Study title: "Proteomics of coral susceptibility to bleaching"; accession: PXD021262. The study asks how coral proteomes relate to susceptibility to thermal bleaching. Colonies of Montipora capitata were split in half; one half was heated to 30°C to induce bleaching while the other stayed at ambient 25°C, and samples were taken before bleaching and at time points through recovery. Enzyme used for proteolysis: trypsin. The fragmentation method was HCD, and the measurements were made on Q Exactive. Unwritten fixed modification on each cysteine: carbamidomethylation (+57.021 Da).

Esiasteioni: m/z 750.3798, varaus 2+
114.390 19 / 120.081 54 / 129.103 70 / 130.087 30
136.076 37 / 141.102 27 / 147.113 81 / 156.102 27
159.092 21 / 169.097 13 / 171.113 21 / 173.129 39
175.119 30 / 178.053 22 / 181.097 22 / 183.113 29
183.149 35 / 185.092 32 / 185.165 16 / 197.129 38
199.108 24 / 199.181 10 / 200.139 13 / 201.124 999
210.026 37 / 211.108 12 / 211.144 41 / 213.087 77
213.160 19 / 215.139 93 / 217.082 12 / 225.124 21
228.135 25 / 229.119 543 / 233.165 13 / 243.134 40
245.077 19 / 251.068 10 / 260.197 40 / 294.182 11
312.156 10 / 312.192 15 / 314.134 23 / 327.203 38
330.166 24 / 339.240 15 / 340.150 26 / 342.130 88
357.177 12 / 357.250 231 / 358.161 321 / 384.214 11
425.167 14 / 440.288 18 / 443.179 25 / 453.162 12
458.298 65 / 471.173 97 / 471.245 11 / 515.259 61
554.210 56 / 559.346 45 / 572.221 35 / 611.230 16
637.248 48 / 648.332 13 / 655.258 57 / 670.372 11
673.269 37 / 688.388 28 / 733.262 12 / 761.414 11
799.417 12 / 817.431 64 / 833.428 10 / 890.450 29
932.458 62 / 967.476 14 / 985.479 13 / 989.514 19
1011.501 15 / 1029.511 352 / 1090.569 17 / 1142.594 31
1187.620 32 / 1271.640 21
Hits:
* DIELPDEETTPLK (99%)
Modified residues: none
Monoisotopic mass: 1498.7403 Da
Share of listed intensity explained: 80%
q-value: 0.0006
Specificity: one end was not made by the enzyme
Order not fixed by the main ion series: D1-I2
Fragment assignments: 129.103 (y1-H2O+); 130.087 (y1-NH3+); 147.113 (y1+); 171.113 (int. TP-CO); 181.097 (int. TP-H2O); 183.149 (int. LP-CO); 185.092 (int. PD-CO); 199.108 (int. TP); 201.124 (a2+); 211.108 (b2-H2O+); 211.144 (int. LP); 213.087 (int. PD); 215.139 (int. IE-CO); 217.082 (int. DE-CO); 225.124 (int. IE-H2O); 229.119 (b2+); 243.134 (int. IE); 245.077 (int. DE); 260.197 (y2+); 294.182 (int. TPL-H2O); 312.192 (int. TPL); 330.166 (a3+); 339.240 (y3-H2O+); 340.150 (b3-H2O+); 342.130 (int. PDE); 357.250 (y3+); 358.161 (b3+); 440.288 (y4-H2O+); 458.298 (y4+); 471.173 (int. PDEE); 471.245 (b4+); 515.259 (y9++); 559.346 (y5+); 572.221 (int. PDEET); 670.372 (y6-H2O+); 673.269 (int. PDEETT); 688.388 (y6+); 799.417 (y7-H2O+); 817.431 (y7+); 932.458 (y8+); 1011.501 (y9-H2O+); 1029.511 (y9+); 1142.594 (y10+); 1271.640 (y11+)